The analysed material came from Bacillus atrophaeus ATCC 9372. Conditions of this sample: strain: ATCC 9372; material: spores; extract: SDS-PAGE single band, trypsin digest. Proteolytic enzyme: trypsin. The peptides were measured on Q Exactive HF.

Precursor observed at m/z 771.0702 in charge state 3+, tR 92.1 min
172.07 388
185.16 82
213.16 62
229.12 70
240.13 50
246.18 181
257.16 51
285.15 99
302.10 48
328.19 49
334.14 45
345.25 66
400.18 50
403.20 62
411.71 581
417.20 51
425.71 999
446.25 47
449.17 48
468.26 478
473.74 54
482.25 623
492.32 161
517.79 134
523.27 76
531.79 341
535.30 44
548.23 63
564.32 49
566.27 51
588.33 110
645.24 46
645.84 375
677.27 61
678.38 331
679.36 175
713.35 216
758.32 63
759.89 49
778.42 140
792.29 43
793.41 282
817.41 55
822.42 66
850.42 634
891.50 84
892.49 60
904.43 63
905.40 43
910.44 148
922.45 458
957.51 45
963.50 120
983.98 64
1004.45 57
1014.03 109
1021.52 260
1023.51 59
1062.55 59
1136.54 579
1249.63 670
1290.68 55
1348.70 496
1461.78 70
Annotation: 172.07: b2, 185.16: int IV-CO, 213.16: int IV, 229.12: int ID, 246.18: y2, 257.16: a3, 285.15: b3, 302.10: int EDG, 328.19: int VLD, 334.14: int GEF, 345.25: y3, 400.18: b4, 417.20: b8-NH3(2+), 425.71: b8(2+), 449.17: int DGEF, 473.74: b9-NH3(2+), 482.25: b9(2+), 492.32: y4, 523.27: b10-NH3(2+), 531.79: b10(2+), 588.33: b11(2+), 645.84: b12(2+), 678.38: y6, 713.35: b7, 759.89: b14(2+), 793.41: y7, 817.41: b15(2+), 822.42: a8, 850.42: b8, 910.44: b17(2+), 922.45: y8, 963.50: b9, 983.98: b18(2+), 1014.03: y18(2+), 1021.52: y9, 1136.54: y10, 1249.63: y11, 1290.68: b12, 1348.70: y12, 1461.78: y13
Suggested sequence: GNIDKGQHIVLDVEDGEFVVK
Assignment confidence: very strong
Modified residues: none
Molecular formula: C102H163N27O34
Error: +1.4 ppm
Matched intensity: 77%
Cleavages seen: 15 of 20
From protein: ClpC (BATR1942_19040, A0ABN3ZFB9)
Protein positions: 784-804
Neutral mass: 2310.189 Da